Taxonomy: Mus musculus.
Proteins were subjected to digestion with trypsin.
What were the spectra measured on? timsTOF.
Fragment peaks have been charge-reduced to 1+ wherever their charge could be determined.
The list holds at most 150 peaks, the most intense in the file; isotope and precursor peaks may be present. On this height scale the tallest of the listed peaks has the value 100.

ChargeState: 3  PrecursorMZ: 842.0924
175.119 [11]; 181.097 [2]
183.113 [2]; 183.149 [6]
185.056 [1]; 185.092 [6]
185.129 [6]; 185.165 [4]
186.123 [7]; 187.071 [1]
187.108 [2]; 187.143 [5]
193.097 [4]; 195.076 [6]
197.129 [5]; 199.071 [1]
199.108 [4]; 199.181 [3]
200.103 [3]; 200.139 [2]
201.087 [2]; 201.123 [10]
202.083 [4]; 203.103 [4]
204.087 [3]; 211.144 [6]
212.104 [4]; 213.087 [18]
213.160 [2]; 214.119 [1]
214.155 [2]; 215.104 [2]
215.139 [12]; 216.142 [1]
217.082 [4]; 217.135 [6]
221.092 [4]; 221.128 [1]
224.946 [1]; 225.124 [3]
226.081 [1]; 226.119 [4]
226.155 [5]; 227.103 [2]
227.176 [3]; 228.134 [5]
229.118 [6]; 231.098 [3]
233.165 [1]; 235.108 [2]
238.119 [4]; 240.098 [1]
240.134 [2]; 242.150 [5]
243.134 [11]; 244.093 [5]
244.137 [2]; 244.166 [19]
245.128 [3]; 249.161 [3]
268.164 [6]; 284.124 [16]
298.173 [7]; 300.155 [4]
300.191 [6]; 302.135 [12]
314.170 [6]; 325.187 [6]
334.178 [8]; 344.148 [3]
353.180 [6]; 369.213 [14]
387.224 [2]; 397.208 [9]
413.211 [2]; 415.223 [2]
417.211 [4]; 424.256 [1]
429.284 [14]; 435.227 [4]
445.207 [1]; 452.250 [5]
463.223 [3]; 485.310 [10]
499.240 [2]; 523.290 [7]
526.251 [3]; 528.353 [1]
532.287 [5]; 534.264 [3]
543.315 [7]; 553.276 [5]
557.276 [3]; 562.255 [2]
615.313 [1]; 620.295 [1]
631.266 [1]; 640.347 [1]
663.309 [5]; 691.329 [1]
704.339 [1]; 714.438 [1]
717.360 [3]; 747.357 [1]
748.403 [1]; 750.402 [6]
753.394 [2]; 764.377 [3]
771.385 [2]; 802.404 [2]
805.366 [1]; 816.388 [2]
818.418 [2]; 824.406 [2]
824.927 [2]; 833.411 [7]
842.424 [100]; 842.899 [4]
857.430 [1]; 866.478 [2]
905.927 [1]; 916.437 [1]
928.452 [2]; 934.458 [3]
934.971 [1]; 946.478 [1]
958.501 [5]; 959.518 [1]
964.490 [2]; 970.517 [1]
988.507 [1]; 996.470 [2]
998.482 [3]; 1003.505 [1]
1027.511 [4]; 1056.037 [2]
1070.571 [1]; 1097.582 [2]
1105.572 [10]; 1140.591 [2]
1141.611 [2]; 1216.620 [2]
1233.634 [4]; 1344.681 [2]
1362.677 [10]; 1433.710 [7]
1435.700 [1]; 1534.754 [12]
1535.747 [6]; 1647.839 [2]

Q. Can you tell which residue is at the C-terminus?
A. Lysine (K).

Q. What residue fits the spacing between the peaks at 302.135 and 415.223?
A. Observed 113.088, residue mass 113.084, matched to leucine or isoleucine (L/I).

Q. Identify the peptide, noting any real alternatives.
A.
1. ETAIELGYLTAEQFDEWVK[Carbamidomethyl]PK, probability 0.85

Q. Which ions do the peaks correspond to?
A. 203.10 = a2; 213.09 = b2-H2O; 226.16 = y2-H2O; 231.10 = b2; 244.17 = y2; 284.12 = b3-H2O; 300.16 = int ELG; 302.14 = b3; 314.17 = int AIE; 334.18 = int LGY; 387.22 = a4; 397.21 = b4-H2O; 415.22 = b4; 429.28 = y3; 435.23 = int GYLT; 463.22 = int ELGY; 526.25 = b5-H2O; 528.35 = y4; 714.44 = y5; 717.36 = y11^2; 934.46 = y15^2; 958.50 = y7; 1105.57 = y8; 1216.62 = y9-NH3; 1233.63 = y9; 1344.68 = y10-H2O; 1362.68 = y10; 1433.71 = y11; 1534.75 = y12; 1535.75 = y12 M+1; 1647.84 = y13

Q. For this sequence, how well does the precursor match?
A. The theoretical value, m/z 842.0917, yields a relative error of +0.8 ppm.

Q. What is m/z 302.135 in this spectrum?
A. m/z 302.135 is identified as b3, representing the first 3 residues (ETA), charge 1+.